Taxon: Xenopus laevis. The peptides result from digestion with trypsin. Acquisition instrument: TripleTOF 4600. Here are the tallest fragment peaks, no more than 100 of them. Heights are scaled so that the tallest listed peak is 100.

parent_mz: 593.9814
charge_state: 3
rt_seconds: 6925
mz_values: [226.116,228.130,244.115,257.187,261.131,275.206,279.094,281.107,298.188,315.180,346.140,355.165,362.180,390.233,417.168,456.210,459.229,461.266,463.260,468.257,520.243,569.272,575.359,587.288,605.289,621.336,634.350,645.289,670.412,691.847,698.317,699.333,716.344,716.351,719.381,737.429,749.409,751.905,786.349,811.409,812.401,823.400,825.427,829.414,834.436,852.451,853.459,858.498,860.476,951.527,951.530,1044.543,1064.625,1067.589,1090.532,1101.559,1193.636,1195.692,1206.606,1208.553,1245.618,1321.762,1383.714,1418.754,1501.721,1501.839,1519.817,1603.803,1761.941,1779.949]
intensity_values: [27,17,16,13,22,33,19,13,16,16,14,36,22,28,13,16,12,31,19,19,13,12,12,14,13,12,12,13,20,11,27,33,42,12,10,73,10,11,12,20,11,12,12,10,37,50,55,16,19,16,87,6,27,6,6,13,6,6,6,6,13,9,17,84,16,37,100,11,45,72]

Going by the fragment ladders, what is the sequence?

Precursor: m/z 593.9814; charge: 3+; neutral mass: 1778.922 Da.

y ladder from the C-terminus, baseline water + proton = 19.018:
y2 275.206: +256.188 = perhaps K + K
y3 390.233: +115.027 = D
y4 461.266: +71.033 = A
y6 737.429: +276.163 = a gap consistent with L/I + Y
y7 852.451: +115.022 = D
y8 951.527: +99.076 = V
y10 1193.636: +242.109 = a gap consistent with E + L/I, or N + Q
y12 1418.754: +225.118 = a gap consistent with P + Q
y13 1519.817: +101.063 = T
Step from the final y ion to the whole peptide (MH+): 260.11 = a gap consistent with L/I + M(+15.99), or P + Y

Starting from a proton (1.007), the b series reads from the N-terminus:
b2 261.131: +260.124 = a gap consistent with L/I + M(+15.99), or P + Y
b3 362.180: +101.049 = T
b4 459.229: +97.049 = P
b5 587.288: +128.059 = Q
b7 829.414: +242.126 = a gap consistent with E + L/I, or K + N

Sequence with mass gaps: <gap 260.124>TPQ<gap 242.126>VD<gap 276.163>AD<gap 256.188>.

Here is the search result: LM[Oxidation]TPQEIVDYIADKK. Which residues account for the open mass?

LM[Oxidation] weighs 260.119, for the gap of 260.124.
EI weighs 242.127, for the gap of 242.126.
YI weighs 276.147, for the gap of 276.163.
KK weighs 256.190, for the gap of 256.188.
The whole peptide comes to 1778.912 Da, against 1778.922 measured.

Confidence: very high
Ion assignments: 275.21: y2 | 390.23: y3 | 461.27: y4 | 737.43: y6 | 852.45: y7 | 951.53: y8 | 1193.64: y10 | 1418.75: y12 | 1519.82: y13 | 261.13: b2 | 362.18: b3 | 459.23: b4 | 587.29: b5 | 829.41: b7 | 834.44: y7-H2O | 751.91: y13-NH3²⁺ | 569.27: b5-H2O | 698.32: b6-H2O | 811.41: b7-H2O | 812.40: b7-NH3 | 355.17: int. PQE | 456.21: int. TPQE | 853.46: y7 13C